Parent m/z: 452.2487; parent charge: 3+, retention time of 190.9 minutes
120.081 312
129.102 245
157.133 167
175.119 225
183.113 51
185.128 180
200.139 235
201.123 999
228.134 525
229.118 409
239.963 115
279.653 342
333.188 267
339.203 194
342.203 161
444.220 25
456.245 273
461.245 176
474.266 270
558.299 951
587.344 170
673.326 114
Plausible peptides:
#1 DIINILDPQASR (confidence 0.75)
#2 DIINLLDPQASR (confidence 0.25)
The sequence fits with Ile and with Leu.
Observed mass: 1353.724 Da
Peak assignments for the leading candidate:
a2+	201.123
y5+	558.299
IN internal	228.134
b2+	229.118
y5++	279.653
b4+	456.245
y3+	333.188
IN-CO internal	200.139
y1+	175.119
y4+	461.245
b3+	342.203
y6+	673.326
y4-NH3+	444.220

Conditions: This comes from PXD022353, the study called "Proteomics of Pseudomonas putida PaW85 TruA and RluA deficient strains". Organism of origin: Pseudomonas putida KT2440. Experimental condition: strain: PaW85 (KT2440 isogenic); material: whole cells; genotype: wild type; medium: M9 glucose + casamino acids; time: mid-log phase. Proteins were cut into peptides with trypsin. What were the spectra measured on? LTQ Orbitrap XL.